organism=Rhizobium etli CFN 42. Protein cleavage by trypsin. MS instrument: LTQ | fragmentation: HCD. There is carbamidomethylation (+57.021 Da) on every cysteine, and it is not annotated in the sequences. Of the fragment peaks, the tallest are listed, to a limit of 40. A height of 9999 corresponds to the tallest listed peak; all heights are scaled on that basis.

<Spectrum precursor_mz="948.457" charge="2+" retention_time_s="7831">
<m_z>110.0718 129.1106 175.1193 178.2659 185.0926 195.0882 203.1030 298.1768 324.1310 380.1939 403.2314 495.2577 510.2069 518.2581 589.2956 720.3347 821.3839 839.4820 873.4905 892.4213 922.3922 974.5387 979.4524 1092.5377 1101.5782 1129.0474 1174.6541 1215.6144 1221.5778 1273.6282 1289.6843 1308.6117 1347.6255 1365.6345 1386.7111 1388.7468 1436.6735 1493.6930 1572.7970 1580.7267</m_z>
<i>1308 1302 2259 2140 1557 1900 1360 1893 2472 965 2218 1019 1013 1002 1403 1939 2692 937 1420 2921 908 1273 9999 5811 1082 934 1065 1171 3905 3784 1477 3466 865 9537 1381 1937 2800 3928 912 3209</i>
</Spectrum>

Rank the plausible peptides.
TTLSGAGSEISATMADVER 99%

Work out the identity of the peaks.
175.1193: y1+
403.2314: y3+
518.2581: y4+
589.2956: y5+
720.3347: y6+
821.3839: y7+
892.4213: y8+
979.4524: y9+
1092.5377: y10+
1221.5778: y11+
1308.6117: y12+
1365.6345: y13+
1436.6735: y14+
1580.7267: y16+
203.1030: b2+
1493.6930: b16+
1347.6255: y13-H2O+
185.0926: b2-H2O+
298.1768: b3-H2O+

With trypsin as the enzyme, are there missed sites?
None.

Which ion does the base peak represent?
The peak at m/z 979.4524 belongs to y9+, i.e. the last 9 residues (SATMADVER), charge 1+.